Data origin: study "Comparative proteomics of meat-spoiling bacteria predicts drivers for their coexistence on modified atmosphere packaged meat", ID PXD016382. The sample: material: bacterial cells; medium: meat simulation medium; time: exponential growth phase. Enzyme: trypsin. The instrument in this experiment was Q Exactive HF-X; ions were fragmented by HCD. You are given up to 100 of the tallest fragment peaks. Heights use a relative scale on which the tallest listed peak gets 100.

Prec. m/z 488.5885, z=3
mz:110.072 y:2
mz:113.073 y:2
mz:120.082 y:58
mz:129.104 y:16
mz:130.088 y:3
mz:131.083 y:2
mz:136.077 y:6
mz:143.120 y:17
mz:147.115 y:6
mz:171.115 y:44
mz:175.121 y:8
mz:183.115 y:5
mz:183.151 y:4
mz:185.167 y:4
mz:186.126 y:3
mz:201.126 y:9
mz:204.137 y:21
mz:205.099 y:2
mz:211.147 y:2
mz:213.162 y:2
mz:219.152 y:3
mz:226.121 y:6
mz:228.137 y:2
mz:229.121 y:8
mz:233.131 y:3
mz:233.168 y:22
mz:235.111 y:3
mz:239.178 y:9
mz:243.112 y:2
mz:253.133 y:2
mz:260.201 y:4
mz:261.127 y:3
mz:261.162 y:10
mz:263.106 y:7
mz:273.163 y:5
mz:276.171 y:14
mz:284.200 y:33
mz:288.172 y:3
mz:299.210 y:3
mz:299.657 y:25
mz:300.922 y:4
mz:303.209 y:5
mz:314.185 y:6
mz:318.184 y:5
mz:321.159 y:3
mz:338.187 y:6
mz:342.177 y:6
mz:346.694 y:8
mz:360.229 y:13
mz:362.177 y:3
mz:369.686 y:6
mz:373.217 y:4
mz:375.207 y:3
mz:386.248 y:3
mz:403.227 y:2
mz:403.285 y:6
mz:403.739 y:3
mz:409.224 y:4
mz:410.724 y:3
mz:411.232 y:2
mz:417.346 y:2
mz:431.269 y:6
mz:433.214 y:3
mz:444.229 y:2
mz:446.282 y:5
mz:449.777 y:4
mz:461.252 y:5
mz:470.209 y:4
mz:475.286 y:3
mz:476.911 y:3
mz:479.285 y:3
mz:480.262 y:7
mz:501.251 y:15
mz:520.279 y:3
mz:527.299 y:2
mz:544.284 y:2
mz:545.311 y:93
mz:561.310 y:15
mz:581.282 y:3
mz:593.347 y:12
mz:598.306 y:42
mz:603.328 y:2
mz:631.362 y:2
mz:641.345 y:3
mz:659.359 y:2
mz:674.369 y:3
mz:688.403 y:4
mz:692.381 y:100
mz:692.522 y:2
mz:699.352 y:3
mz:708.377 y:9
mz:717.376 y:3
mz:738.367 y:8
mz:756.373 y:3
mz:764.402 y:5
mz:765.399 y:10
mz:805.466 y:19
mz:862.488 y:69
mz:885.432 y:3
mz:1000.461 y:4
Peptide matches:
#1 KAVFDFGTPYYR (0.99)
Precursor mass error: +13.1 ppm; Share of listed intensity explained: 26%; Bonds covered: 9 of 11; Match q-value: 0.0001; Precursor neutral mass: 1462.744 Da; Order not shown by the fragments: K1-V3
Ion assignments: {"175.121": "y1", "338.187": "y2", "501.251": "y3", "598.306": "y4", "299.657": "y4²⁺", "699.352": "y5", "756.373": "y6", "299.210": "b3", "446.282": "b4", "561.310": "b5", "708.377": "b6", "765.399": "b7", "321.159": "y2-NH3", "581.282": "y4-NH3", "738.367": "y6-H2O", "369.686": "y6-H2O²⁺", "885.432": "y7-H2O", "1000.461": "y8-H2O", "183.115": "b2-NH3", "544.284": "b5-NH3", "318.184": "int(AVF)", "362.177": "int(VFD)", "433.214": "int(AVFD)", "120.082": "immonium F", "136.077": "immonium Y"}